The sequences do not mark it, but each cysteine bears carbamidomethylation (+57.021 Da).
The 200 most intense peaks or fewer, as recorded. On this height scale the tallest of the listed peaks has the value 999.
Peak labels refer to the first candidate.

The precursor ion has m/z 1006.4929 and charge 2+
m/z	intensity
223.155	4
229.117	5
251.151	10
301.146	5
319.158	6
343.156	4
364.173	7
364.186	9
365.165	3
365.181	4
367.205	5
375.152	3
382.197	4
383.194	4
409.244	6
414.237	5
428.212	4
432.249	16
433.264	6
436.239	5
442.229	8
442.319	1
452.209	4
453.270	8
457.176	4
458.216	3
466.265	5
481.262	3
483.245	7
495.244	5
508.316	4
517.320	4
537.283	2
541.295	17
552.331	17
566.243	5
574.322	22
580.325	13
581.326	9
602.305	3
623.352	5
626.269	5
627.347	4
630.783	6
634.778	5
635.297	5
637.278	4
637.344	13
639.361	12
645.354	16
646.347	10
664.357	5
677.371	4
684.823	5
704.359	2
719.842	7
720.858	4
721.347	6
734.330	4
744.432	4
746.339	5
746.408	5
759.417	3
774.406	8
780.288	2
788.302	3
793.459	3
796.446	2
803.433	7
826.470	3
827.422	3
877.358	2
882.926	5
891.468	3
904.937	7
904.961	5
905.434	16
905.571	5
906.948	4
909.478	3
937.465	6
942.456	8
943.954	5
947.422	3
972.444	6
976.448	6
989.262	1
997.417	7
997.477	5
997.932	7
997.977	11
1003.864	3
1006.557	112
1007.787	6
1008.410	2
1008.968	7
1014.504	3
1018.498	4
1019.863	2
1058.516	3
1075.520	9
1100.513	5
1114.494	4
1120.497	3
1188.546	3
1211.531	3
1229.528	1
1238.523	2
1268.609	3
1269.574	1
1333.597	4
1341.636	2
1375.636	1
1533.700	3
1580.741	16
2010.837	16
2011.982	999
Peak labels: 319.16: y3, 432.25: y4, 574.32: y6, 645.35: y7, 744.43: y8, 1018.50: y11, 1075.52: y12, 1375.64: y14, 251.15: b2, 382.20: b3, 481.26: b4, 580.33: b5, 637.34: b6, 774.41: b7, 937.47: b8, 1211.53: b11, 634.78: b12++, 719.84: b14++, 1580.74: b16, 904.94: b18++, 301.15: y3-H2O, 414.24: y4-H2O, 627.35: y7-H2O, 364.17: b3-H2O, 746.34: b15-H2O++, 223.16: a2, 552.33: a5, 746.41: a7, 909.48: a8, 997.48: prec-H2O++, 997.98: prec-NH3++, 2011.98: prec, 365.18: b3-H2O isotope, 581.33: b5 isotope
Sequences that fit:
1) HIMVVGHYGCGGVAAAIDGK: 90%
Backbone bonds with an ion: 15 of 19 | From protein: Carbonic anhydrase (CCNA_03684, A0A0H3CC78) | Position in protein: 90-109 | Species: Caulobacter vibrioides | Measured neutral mass: 2010.971 Da

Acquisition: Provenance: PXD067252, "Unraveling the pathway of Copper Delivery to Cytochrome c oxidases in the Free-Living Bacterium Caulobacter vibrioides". The sample originates from Caulobacter vibrioides NA1000. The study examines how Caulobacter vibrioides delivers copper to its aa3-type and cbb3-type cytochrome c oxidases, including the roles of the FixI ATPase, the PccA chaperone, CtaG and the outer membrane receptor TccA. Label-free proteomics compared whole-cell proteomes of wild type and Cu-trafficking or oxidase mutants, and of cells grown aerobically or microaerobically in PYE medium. The enzyme used for digestion was trypsin. Data were collected on timsTOF Pro.